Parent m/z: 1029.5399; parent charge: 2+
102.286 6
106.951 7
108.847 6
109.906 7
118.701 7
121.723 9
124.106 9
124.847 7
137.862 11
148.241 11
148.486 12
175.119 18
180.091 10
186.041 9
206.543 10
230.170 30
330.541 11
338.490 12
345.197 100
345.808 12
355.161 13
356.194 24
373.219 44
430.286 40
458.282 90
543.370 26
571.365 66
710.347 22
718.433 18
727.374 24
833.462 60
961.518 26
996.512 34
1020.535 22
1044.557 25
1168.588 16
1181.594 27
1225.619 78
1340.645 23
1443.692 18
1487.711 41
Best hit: [TMT6plex]-DLIFDGATPATPQEPTR [secure, 99%]
Chemical formula: C88[13C]4H145N22[15N]O30
Calculated mass: 2057.0632 Da
Intensity explained: 81%
Cleavages seen: 11 of 16
Protein: Cyclin-G-associated kinase (GAK, A0A8I3MIP1)
Residues: 1116-1132
Protein's organism: Canis lupus
Ion assignments: 175.12: y1 | 230.17: intact tag | 345.20: b1 | 355.16: int(PQE) | 356.19: y3-NH3 | 373.22: y3 | 430.29: a2 | 458.28: b2 | 543.37: a3 | 571.37: b3 | 710.35: y6-NH3 | 718.43: b4 | 727.37: y6 | 833.46: b5 | 961.52: b7 | 996.51: y9 | 1020.54: precursor-H2O²⁺ | 1044.56: b8-H2O | 1168.59: y11 | 1225.62: y12 | 1340.65: y13 | 1487.71: y14

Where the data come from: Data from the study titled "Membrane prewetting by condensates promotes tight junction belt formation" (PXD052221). Sample: Canis lupus familiaris. Experimental condition: strain: MDCK-II. Proteolysis was carried out with trypsin. The instrument used was Orbitrap Fusion Lumos.